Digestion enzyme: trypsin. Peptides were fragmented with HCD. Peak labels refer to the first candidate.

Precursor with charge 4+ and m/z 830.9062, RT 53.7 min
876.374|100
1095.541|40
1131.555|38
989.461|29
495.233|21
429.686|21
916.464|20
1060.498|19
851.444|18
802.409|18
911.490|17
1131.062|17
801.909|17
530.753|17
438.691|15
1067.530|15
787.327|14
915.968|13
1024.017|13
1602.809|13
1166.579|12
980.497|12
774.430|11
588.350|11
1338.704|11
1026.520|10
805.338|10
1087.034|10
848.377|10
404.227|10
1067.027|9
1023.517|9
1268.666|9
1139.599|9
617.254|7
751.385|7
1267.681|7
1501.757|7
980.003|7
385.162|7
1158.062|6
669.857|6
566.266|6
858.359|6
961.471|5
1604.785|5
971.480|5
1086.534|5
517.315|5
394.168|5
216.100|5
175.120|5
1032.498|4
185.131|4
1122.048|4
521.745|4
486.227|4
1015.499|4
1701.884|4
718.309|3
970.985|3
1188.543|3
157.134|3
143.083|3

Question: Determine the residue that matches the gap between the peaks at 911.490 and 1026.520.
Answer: Gap 115.030: aspartate (D), residue mass 115.027.

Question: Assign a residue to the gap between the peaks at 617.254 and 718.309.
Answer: Gap of 101.055 observed, consistent with residue mass 101.048 for threonine (T).

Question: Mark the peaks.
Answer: AA internal = 143.083, AL-CO internal = 157.134, y1 = 175.120, AL internal = 185.131, SQ internal = 216.100, b7-H2O^2 = 394.168, y3 = 404.227, b8-H2O^2 = 429.686, b8^2 = 438.691, b9-H2O^2 = 486.227, b9^2 = 495.233, y4 = 517.315, b10-H2O^2 = 521.745, b10^2 = 530.753, b11^2 = 566.266, y5 = 588.350, b5 = 617.254, y11^2 = 669.857, b6 = 718.309, y12^2 = 751.385, y6 = 774.430, b7-H2O = 787.327, y13^2 = 801.909, y13^2 isotope = 802.409, b7 = 805.338, a8 = 848.377, y14^2 = 851.444, b8-H2O = 858.359, b8 = 876.374, y7 = 911.490, y15^2 = 915.968, y15^2 isotope = 916.464, a9 = 961.471, y16-H2O^2 = 970.985, y16-NH3^2 = 971.480, y16^2 = 980.003, y16^2 isotope = 980.497, b9 = 989.461, y17^2 = 1023.517, y17^2 isotope = 1024.017, y8 = 1026.520, a10 = 1032.498, b10 = 1060.498, y18^2 = 1067.027, y18^2 isotope = 1067.530, y19-H2O^2 = 1086.534, y19-NH3^2 = 1087.034, y19^2 = 1095.541, y20-H2O^2 = 1122.048, y20^2 = 1131.062, y20^2 isotope = 1131.555, y9 = 1139.599, y21-NH3^2 = 1158.062, y21^2 = 1166.579, y11 = 1338.704, y12 = 1501.757, y13 = 1602.809, y14 = 1701.884

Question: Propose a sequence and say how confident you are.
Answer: DRETDTSALAAGSSQEVTYAQLDHWALTQR
Chance of being right: 99%

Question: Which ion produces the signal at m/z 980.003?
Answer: Peak at m/z 980.003, assigned y16^2: the last 16 residues (QEVTYAQLDHWALTQR), charge 2+.

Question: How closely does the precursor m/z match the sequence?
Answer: Calculated m/z: 830.8999; error: +7.6 ppm.

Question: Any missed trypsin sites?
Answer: The chain stayed uncut after R2, which makes 1.

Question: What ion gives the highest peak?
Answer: Ion b8 is the peak at m/z 876.374: the first 8 residues (DRETDTSA), charge 1+.